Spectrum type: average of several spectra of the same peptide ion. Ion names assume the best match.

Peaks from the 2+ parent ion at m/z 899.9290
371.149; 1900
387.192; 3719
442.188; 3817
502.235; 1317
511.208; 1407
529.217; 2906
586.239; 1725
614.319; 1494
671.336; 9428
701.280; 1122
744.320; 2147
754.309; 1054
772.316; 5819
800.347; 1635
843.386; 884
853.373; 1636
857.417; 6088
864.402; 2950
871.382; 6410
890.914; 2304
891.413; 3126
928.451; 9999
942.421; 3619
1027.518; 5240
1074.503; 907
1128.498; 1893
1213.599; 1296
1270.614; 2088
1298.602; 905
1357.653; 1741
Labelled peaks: 387.192 y3 +PDR; 614.319 y5 +IN; 671.336 y6 +G; 857.417 y7 +W; 928.451 y8 +A; 1027.518 y9 +V; 1213.599 y10 +W; 1270.614 y11 +G; 1357.653 y12 +S; 864.402 y16(2+); 371.149 b4; 442.188 b5 +A; 529.217 b6 +S; 586.239 b7 +G; 772.316 b8 +W; 871.382 b9 +V; 942.421 b10 +A; 1128.498 b11 +W; 1298.602 b13 +GI; 511.208 b6-H2O; 754.309 b8-H2O; 853.373 b9-H2O; 744.320 a8; 843.386 a9; 890.914 parent-H2O(2+); 891.413 parent-NH3(2+)
Top candidate: APSDASGWVAWGINPDR 99%
Modified residues: none; Intensity explained: 95%; Cleavages seen: 12 of 16; Residues the ladder does not order: P2-D4, P15-R17

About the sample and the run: Sample species: Zea mays. The experiment used CID for fragmentation.